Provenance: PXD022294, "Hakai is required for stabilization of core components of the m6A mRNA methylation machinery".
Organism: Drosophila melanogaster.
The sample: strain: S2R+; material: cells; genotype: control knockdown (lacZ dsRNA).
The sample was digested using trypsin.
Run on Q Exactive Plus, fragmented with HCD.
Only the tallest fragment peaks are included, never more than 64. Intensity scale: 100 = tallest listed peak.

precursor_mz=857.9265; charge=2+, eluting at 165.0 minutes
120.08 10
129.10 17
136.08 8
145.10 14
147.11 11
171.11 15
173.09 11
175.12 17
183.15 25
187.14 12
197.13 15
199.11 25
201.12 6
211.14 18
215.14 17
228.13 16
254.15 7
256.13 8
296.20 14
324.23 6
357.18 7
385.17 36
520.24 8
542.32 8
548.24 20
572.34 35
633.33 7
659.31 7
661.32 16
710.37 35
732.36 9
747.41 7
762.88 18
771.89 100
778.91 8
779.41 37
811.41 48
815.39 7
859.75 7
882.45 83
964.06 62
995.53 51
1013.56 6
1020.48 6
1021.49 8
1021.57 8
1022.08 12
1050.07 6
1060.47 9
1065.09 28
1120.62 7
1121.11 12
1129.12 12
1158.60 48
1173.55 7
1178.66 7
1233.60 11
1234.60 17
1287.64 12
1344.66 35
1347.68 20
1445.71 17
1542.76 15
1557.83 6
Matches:
- TAPTGEYLATGSFMIR, 0.99
Monoisotopic mass: 1713.8396 Da; Error: -0.7 ppm; Share of listed intensity explained: 54%; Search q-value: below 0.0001; Neutral mass: 1713.838 Da; Stretches of unproven order: T1-A2, G11-I15
Ions assigned: 120.08 is imm F, 136.08 is imm Y, 145.10 is a2+, 171.11 is internal-PT-CO, 173.09 is b2+, 175.12 is y1+, 199.11 is internal-PT, 256.13 is internal-PTG, 385.17 is internal-PTGE, 548.24 is internal-PTGEY, 661.32 is internal-PTGEYL, 710.37 is y6+, 762.88 is y14-H2O++, 771.89 is y14++, 811.41 is y7+, 815.39 is b8-H2O+, 882.45 is y8+, 995.53 is y9+, 1158.60 is y10+, 1287.64 is y11+, 1344.66 is y12+, 1445.71 is y13+, 1542.76 is y14+